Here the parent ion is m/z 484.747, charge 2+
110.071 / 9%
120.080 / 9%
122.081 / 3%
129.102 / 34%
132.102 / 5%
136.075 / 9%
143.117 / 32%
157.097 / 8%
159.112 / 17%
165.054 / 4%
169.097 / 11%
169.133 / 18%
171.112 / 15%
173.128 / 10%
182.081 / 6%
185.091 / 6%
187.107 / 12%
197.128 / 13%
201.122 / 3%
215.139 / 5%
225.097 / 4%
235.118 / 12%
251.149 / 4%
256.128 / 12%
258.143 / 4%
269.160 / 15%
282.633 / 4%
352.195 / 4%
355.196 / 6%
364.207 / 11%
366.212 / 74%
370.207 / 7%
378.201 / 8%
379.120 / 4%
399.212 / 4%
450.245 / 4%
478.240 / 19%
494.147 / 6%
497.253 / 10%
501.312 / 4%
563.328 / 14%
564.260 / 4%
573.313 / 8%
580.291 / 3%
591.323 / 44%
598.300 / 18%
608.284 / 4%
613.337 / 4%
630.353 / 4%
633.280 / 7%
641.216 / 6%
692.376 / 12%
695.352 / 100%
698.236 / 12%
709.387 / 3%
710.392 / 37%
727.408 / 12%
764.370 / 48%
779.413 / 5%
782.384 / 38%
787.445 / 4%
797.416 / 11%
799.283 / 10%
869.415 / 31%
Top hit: VSSPTMPHL (99%)
Mods: none
Calculated monoisotopic mass: 967.4797 Da
Backbone bonds with an ion: 8 of 8
Protein: Nuclear factor related to kappa-B-binding protein (NFRKB, Q6P4R8)
Precursor neutral mass: 967.479 Da
Order taken from the database: none
Fragment ions: y1 (132.102); y2 (269.160); y3 (366.212); y4 (497.253); y5 (598.300); y6 (695.352); y7 (782.384); y8 (869.415); b2 (187.107); y2-18 (251.149); y5-18 (580.291); y7-18 (764.370); b2-18 (169.097); b3-18 (256.128); a2 (159.112); int SP-28 (157.097); int SP (185.091); int PH (235.118); int PTMPH (564.260); Imm-H (110.071)

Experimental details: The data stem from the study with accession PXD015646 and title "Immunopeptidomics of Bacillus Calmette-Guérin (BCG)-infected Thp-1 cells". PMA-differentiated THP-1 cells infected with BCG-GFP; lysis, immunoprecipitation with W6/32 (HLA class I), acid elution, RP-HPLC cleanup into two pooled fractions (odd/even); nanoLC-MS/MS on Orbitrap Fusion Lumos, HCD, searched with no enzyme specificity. Sample details: organism: Homo sapiens infected with Mycobacterium bovis BCG; strain: THP-1; material: macrophage-like cells (PMA-differentiated); treatment: infection with BCG-GFP; extract: HLA class I-bound peptides (W6/32 immunoprecipitation); fraction: pooled odd HPLC fractions. Data were acquired on peptides that had not been treated with a protease. MS used: Orbitrap Fusion Lumos.